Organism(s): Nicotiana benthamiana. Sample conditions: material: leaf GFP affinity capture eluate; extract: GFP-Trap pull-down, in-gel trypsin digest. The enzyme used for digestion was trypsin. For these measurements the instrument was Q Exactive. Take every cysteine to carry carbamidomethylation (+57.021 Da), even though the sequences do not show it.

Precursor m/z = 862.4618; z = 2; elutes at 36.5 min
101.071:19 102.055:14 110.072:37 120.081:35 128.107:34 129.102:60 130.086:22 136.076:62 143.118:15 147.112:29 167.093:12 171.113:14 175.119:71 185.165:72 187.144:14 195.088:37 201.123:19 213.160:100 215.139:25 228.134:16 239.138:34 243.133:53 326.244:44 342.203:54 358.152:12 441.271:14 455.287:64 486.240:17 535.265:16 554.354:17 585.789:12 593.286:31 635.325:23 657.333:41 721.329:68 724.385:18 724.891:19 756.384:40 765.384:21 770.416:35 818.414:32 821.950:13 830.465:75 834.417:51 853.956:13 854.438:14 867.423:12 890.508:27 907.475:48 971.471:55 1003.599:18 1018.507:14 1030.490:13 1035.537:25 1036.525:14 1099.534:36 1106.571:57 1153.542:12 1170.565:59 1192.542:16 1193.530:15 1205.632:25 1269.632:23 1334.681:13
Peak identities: 101.071 imm(Q); 102.055 imm(E); 110.072 imm(H); 143.118 int(VA-CO); 171.113 int(VA); 175.119 y1; 185.165 a2; 213.160 b2; 215.139 int(LE-CO); 243.133 int(LE); 326.244 b3; 342.203 int(VLE); 441.271 int(VLEV); 455.287 b4; 486.240 y8²⁺; 535.265 y4; 554.354 b5; 585.789 y10²⁺; 635.325 y11²⁺; 657.333 y6-CH4SO; 721.329 y6; 724.385 y13-CH4SO²⁺; 724.891 y13-CH4SO²⁺ iso1; 756.384 y13²⁺; 770.416 y7-CH4SO; 830.465 p-CH4SO²⁺; 834.417 y7; 890.508 b8; 907.475 y8-CH4SO; 971.471 y8; 1003.599 b9; 1035.537 y9-CH4SO; 1099.534 y9; 1106.571 y10-CH4SO; 1153.542 y10-NH3; 1170.565 y10; 1205.632 y11-CH4SO; 1269.632 y11; 1334.681 y12-CH4SO
Suggested sequence: LVLEVAQHLGENM(ox)VR [99%]
Molecular formula: C74H126N22O23S | Calculated mass: 1722.9087 Da | Error: +0.2 ppm | Intensity explained: 71% | Backbone bonds with an ion: 10 of 14 | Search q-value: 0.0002 | Measured neutral mass: 1722.909 Da